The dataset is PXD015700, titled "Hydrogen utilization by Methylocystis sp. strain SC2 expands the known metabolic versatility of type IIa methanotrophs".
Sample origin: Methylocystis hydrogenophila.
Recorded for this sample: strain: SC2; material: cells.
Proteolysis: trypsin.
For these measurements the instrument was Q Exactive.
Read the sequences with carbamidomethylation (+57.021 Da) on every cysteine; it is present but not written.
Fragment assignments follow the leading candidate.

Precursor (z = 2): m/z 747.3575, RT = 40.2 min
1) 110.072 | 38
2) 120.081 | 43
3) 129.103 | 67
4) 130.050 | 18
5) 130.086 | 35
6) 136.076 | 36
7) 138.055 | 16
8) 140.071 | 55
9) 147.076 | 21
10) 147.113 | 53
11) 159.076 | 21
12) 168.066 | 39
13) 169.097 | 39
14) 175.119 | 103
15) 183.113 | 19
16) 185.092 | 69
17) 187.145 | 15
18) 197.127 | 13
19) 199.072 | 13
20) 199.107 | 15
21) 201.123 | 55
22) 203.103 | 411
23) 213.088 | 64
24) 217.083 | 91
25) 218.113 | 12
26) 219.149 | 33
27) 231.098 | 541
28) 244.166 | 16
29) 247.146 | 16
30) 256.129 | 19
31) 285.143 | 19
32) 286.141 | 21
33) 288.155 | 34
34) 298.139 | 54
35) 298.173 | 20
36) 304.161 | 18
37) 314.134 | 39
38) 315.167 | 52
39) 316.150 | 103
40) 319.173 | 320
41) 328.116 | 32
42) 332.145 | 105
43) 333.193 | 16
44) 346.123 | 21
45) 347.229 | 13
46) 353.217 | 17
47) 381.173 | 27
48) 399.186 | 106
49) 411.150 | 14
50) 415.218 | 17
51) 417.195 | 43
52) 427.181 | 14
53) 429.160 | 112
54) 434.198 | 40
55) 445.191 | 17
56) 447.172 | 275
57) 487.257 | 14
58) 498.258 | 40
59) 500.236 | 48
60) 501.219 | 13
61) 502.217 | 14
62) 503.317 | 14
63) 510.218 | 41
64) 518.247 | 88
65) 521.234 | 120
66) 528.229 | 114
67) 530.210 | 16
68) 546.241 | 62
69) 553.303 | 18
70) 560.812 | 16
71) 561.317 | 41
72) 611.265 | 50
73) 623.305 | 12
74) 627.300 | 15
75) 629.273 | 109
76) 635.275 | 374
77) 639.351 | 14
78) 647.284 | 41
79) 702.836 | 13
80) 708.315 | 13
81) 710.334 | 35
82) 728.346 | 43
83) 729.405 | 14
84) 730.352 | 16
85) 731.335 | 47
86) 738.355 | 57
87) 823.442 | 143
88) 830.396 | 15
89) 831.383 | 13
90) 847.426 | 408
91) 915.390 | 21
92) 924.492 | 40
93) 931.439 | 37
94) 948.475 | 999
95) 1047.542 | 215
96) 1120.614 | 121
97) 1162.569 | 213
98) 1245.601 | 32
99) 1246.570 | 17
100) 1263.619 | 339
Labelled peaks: {"175.119": "y1 +R", "319.173": "y3 +GS", "434.198": "y4 +D", "521.234": "y5 +S", "635.275": "y6 +N", "847.426": "y8 +VL", "948.475": "y9 +T", "1047.542": "y10 +V", "1162.569": "y11 +D", "1263.619": "y12 +T", "231.098": "b2 +TE", "332.145": "b3 +T", "447.172": "b4 +D", "546.241": "b5 +V", "647.284": "b6 +T", "730.352": "y7-H2O", "731.335": "y7-NH3", "830.396": "y8-NH3", "1245.601": "y12-H2O", "623.305": "y12-H2O++", "213.088": "b2-H2O", "314.134": "b3-H2O", "429.160": "b4-H2O", "528.229": "b5-H2O", "629.273": "b6-H2O", "728.346": "b7-H2O", "203.103": "a2", "518.247": "a5", "738.355": "precursor-H2O++", "183.113": "VT-H2O internal", "199.072": "TD-H2O internal", "201.123": "VT internal", "217.083": "TD internal", "298.139": "TDV-H2O internal", "315.167": "LNS internal", "316.150": "TDV internal", "328.116": "ETD-H2O internal", "346.123": "ETD internal", "415.218": "DVTV internal", "417.195": "TDVT internal", "445.191": "ETDV internal"}
Candidate: TETDVTVLNSDGSR
Certainty: very high
Modified residues: none; Calculated monoisotopic mass: 1492.7005 Da; Precursor error: -0.1 ppm; Explained intensity: 76%; Cleavages seen: 10 of 13; Protein: DUF4214 domain-containing protein (EHO51_00090, A0A3G8M069); Position in protein: 1523-1536; Order not fixed by the main ion series: T1-E2, V7-L8, G12-S13